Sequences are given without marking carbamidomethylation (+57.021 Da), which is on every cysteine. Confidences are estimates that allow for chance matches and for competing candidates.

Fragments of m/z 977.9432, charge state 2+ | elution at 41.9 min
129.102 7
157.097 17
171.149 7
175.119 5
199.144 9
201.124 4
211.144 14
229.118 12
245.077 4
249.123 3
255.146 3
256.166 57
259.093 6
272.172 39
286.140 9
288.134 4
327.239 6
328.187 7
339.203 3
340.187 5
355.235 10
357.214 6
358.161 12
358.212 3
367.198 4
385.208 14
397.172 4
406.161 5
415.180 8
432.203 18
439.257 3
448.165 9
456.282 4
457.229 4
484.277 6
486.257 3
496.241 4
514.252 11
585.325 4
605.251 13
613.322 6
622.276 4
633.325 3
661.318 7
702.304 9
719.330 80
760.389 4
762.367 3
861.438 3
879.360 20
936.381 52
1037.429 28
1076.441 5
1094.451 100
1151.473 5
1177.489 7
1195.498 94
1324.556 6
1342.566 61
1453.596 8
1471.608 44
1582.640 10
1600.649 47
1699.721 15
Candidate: GVVVEEFTGTGCPW[Trp->Kynurenin]CPR - 90%
Modifications: oxidation to kynurenine on W14 | Theoretical neutral mass: 1953.8713 Da | Bonds covered: 15 of 16 | Observed mass: 1953.872 Da
Ion assignments: {"y1": 175.119, "y2": 272.172, "y3": 432.203, "y4": 622.276, "y5": 719.330, "y6": 879.360, "y7": 936.381, "y8": 1037.429, "y9": 1094.451, "y10": 1195.498, "y11": 1342.566, "y12": 1471.608, "y13": 1600.649, "y14": 1699.721, "b2": 157.097, "b3": 256.166, "b4": 355.235, "b5": 484.277, "b6": 613.322, "b7": 760.389, "b8": 861.438, "y2-NH3": 255.146, "y3-NH3": 415.180, "y4-NH3": 605.251, "y5-NH3": 702.304, "y9-H2O": 1076.441, "y10-H2O": 1177.489, "y11-H2O": 1324.556, "y12-H2O": 1453.596, "y13-H2O": 1582.640, "a2": 129.102, "a4": 327.239, "a5": 456.282, "a6": 585.325, "int(VV-CO)": 171.149, "int(VV)": 199.144, "int(VE-CO)": 201.124, "int(VE)": 229.118, "int(FT)": 249.123, "int(EE)": 259.093, "int(PW[Trp->Kynurenin])": 288.134, "int(VVE)": 328.187, "int(VEE)": 358.161, "int(EEF)": 406.161, "int(CPW[Trp->Kynurenin])": 448.165, "int(VVEE)": 457.229}

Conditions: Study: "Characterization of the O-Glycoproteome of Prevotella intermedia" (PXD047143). The sample originates from Prevotella intermedia ATCC 25611 = DSM 20706. The sample: strain: ATCC 25611. Enzyme used for proteolysis: trypsin. Note that the instrument was Orbitrap Fusion Lumos.